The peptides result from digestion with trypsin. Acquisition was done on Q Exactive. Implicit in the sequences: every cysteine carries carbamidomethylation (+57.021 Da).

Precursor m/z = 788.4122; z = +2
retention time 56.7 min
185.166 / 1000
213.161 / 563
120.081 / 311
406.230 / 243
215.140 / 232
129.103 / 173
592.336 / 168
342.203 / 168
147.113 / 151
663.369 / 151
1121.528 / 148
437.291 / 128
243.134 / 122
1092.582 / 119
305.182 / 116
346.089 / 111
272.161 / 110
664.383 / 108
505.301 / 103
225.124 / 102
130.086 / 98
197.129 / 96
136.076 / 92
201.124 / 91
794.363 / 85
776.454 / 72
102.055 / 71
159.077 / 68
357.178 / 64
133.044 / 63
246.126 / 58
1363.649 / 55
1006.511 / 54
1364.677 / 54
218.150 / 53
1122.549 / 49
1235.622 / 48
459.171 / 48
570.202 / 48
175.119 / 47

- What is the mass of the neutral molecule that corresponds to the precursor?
  1574.810 Da, where the mass equals 2 times (m/z − 1.00728).

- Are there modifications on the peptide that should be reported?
  Modifications to report: none.

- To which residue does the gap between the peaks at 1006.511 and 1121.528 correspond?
  For a gap of 115.017, the match is aspartate (D), with residue mass 115.027.

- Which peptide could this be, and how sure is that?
  1. VIELDDDLASVTSAK (confidence 99%)

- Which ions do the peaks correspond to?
  m/z 185.17: a2
m/z 213.16: b2
m/z 406.23: y4
m/z 215.14: internal IE-CO
m/z 129.10: y1-H2O
m/z 592.34: y6
m/z 342.20: b3
m/z 147.11: y1
m/z 663.37: y7
m/z 1121.53: y11
m/z 243.13: internal IE
m/z 305.18: y3
m/z 346.09: internal DDD
m/z 272.16: internal LAS
m/z 505.30: y5
m/z 225.12: internal IE-H2O
m/z 130.09: y1-NH3
m/z 201.12: y2-NH3
m/z 776.45: y8
m/z 102.06: imm(E)
m/z 159.08: internal AS
m/z 1363.65: y13
m/z 1006.51: y10
m/z 218.15: y2
m/z 459.17: internal LDDD

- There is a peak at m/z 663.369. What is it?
  The peak at m/z 663.369 is assigned to y7, which represents the last 7 residues (ASVTSAK), charge 1+.